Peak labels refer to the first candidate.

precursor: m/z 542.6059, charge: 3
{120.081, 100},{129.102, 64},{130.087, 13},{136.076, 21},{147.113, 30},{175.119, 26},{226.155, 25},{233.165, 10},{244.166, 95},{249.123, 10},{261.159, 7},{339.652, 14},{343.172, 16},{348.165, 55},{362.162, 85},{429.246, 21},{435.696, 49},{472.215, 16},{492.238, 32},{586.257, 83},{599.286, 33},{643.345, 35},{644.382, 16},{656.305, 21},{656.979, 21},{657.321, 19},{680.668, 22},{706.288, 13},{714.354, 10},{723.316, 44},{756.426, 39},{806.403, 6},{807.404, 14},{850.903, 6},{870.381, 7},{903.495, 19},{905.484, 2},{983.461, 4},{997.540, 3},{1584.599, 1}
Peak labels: y1 (147.113), y2 (244.166), y4 (429.246), y6 (643.345), y7 (756.426), y8 (903.495), b3 (343.172), b4 (472.215), b5 (586.257), b6 (723.316), b6++ (362.162), b7 (870.381), b7++ (435.696), b8 (983.461), b8++ (492.238), b10++ (599.286), b11++ (656.305), y1-H2O (129.102), y1-NH3 (130.087), y2-H2O (226.155), b6-NH3 (706.288), internal FL-CO (233.165), internal FL (261.159), imm. F (120.081)
Top candidate: RADENHFLVDNAPK
Est. probability: 0.99
PTMs: none
Molecular formula: C70H108N22O23
Precursor error: +0.1 ppm
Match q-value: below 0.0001
Protein match: DNA topoisomerase 2-binding protein 1 (Topbp1, Q6ZQF0)
Residues: 733-746
Organism: Mus musculus

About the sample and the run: The sample comes from Mus musculus. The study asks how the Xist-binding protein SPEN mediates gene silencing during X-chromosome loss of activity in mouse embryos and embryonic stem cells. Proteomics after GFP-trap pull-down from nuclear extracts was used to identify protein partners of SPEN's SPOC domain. Digest: trypsin. These are HCD spectra acquired on Q Exactive HF-X.